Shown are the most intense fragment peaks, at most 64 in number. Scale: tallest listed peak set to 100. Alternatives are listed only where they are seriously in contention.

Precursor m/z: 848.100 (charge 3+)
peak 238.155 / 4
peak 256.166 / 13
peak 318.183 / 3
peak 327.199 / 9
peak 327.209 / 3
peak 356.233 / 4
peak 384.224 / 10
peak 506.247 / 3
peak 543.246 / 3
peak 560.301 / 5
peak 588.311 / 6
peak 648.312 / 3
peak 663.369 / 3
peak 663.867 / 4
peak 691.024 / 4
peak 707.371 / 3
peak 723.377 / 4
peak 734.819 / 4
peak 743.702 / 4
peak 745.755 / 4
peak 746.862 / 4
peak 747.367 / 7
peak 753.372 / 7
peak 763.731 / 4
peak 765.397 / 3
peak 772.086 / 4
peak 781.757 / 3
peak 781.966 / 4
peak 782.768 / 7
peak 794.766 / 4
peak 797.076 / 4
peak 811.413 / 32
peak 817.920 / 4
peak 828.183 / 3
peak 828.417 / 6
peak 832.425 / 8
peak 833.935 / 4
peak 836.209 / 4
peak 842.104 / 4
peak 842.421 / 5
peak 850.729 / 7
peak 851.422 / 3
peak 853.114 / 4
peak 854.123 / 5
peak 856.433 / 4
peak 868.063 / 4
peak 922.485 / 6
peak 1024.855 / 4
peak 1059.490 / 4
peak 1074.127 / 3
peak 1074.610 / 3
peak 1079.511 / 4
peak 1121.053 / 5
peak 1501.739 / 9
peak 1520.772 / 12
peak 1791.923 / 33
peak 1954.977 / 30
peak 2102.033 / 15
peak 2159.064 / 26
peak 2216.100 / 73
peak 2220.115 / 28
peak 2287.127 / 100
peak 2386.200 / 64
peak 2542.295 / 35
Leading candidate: GVVAGGFYGITPKPETSQSYEGGLK
ID confidence: highly likely
Close rivals: none in contention
Chemical formula: C115H176N28O37 | Bond coverage: 11 of 24 | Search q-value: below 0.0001 | From protein: Ferrichrome-iron receptor (CCNA_01856, A0A0H3C999) | Residues: 522-546 | Taxon: Caulobacter vibrioides | Residues whose order the peaks leave open: G1-V2, G9-I10, P12-K13, P14-Q18, S19-K25
Fragment assignments:
peak 238.155 / 4 "b3-H2O"
peak 256.166 / 13 "b3"
peak 318.183 / 3 "unknown"
peak 327.199 / 9 "b4"
peak 327.209 / 3 "unknown"
peak 356.233 / 4 "unknown"
peak 384.224 / 10 "b5"
peak 506.247 / 3 "unknown"
peak 543.246 / 3 "unknown"
peak 560.301 / 5 "unknown"
peak 588.311 / 6 "b7"
peak 648.312 / 3 "y12 2+"
peak 663.369 / 3 "unknown"
peak 663.867 / 4 "b14-H2O 2+"
peak 691.024 / 4 "unknown"
peak 707.371 / 3 "unknown"
peak 723.377 / 4 "unknown"
peak 734.819 / 4 "unknown"
peak 743.702 / 4 "unknown"
peak 745.755 / 4 "unknown"
peak 746.862 / 4 "unknown"
peak 747.367 / 7 "unknown"
peak 753.372 / 7 "y7"
peak 763.731 / 4 "unknown"
peak 765.397 / 3 "unknown"
peak 772.086 / 4 "unknown"
peak 781.757 / 3 "unknown"
peak 781.966 / 4 "unknown"
peak 782.768 / 7 "unknown"
peak 794.766 / 4 "unknown"
peak 797.076 / 4 "unknown"
peak 811.413 / 32 "y15 2+"
peak 817.920 / 4 "unknown"
peak 828.183 / 3 "unknown"
peak 828.417 / 6 "unknown"
peak 832.425 / 8 "unknown"
peak 833.935 / 4 "unknown"
peak 836.209 / 4 "unknown"
peak 842.104 / 4 "p-H2O 3+"
peak 842.421 / 5 "p-NH3 3+"
peak 850.729 / 7 "unknown"
peak 851.422 / 3 "unknown"
peak 853.114 / 4 "unknown"
peak 854.123 / 5 "unknown"
peak 856.433 / 4 "unknown"
peak 868.063 / 4 "unknown"
peak 922.485 / 6 "unknown"
peak 1024.855 / 4 "unknown"
peak 1059.490 / 4 "unknown"
peak 1074.127 / 3 "unknown"
peak 1074.610 / 3 "unknown"
peak 1079.511 / 4 "unknown"
peak 1121.053 / 5 "unknown"
peak 1501.739 / 9 "unknown"
peak 1520.772 / 12 "y14"
peak 1791.923 / 33 "y17"
peak 1954.977 / 30 "y18"
peak 2102.033 / 15 "y19"
peak 2159.064 / 26 "y20"
peak 2216.100 / 73 "y21"
peak 2220.115 / 28 "unknown"
peak 2287.127 / 100 "y22"
peak 2386.200 / 64 "y23"
peak 2542.295 / 35 "p"

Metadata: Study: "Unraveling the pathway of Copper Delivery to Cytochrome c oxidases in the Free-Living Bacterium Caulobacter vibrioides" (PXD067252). The sample was sourced from Caulobacter vibrioides NA1000. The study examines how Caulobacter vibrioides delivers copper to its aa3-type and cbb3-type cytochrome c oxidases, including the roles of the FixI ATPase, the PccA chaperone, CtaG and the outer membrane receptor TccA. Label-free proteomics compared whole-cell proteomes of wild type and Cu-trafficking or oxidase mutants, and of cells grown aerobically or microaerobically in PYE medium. Sample details: strain: NA1000; material: whole cells. Proteins were proteolysed with trypsin. Spectrometer: timsTOF Pro.